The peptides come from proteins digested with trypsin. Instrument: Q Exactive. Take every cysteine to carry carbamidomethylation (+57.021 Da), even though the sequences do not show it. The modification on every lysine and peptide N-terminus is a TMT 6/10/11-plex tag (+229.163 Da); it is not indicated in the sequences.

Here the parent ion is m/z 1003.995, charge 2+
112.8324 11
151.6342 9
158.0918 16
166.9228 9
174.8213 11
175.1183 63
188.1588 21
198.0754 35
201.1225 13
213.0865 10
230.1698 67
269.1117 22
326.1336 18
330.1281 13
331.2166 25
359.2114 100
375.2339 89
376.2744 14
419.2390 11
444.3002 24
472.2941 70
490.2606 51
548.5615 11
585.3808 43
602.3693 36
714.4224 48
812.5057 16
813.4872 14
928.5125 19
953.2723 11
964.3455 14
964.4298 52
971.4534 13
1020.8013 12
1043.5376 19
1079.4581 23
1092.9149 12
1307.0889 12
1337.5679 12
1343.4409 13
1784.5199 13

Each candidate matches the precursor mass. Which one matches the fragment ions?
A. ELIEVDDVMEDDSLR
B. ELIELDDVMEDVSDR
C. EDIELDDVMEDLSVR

Option: A; peptide: ELIEVDDVMEDDSLR. b and y ions matched: 12 for A, 5 for B and 2 for C.

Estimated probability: 0.99
Explained peaks: 359.2114 (b1); 375.2339 (y3); 472.2941 (b2); 230.1698 (whole tag); 175.1183 (y1); 964.4298 (y8); 490.2606 (y4); 714.4224 (b4); 585.3808 (b3); 331.2166 (a1); 444.3002 (a2); 1079.4581 (y9); 1043.5376 (b7); 928.5125 (b6); 158.0918 (y1-NH3); 813.4872 (b5); 330.1281 (internal VDD); 201.1225 (internal SL)